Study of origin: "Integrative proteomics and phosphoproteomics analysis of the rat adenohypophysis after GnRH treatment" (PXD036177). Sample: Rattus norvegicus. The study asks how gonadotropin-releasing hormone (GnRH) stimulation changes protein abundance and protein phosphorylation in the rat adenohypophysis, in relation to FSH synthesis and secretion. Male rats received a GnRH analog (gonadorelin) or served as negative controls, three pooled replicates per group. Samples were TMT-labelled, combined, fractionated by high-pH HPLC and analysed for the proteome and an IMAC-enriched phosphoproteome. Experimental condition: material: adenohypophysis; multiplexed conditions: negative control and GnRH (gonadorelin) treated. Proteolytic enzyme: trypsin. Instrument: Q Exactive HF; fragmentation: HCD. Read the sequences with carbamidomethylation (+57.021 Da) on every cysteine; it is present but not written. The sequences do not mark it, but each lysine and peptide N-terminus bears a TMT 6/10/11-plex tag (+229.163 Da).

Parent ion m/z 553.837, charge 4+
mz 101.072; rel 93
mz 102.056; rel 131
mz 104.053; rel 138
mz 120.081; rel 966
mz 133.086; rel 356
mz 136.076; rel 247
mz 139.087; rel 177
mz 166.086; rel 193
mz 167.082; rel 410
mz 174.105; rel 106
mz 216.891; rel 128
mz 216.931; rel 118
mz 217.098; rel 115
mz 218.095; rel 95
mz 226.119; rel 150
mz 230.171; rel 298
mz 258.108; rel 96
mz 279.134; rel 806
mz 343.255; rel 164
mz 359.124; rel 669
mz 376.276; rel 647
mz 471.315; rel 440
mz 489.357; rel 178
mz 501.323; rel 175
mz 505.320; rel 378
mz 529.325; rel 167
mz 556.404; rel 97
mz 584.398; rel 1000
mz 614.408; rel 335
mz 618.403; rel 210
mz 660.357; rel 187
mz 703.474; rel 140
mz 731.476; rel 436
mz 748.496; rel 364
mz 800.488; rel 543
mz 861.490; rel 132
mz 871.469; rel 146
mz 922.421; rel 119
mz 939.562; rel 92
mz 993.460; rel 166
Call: IASLPVEVQEVSLLEK
Match confidence: secure
Monoisotopic mass: 2211.3132 Da
Intensity explained: 21%
Bond coverage: 6 of 15
Organism: Rattus norvegicus
Residues the ladder does not order: A2-S3, P5-L13
Fragment assignments: 376.28 y1; 505.32 y2; 618.40 y3; 343.26 b1; 501.32 b3; 614.41 b4; 101.07 Q immonium; 102.06 E immonium; 230.17 whole tag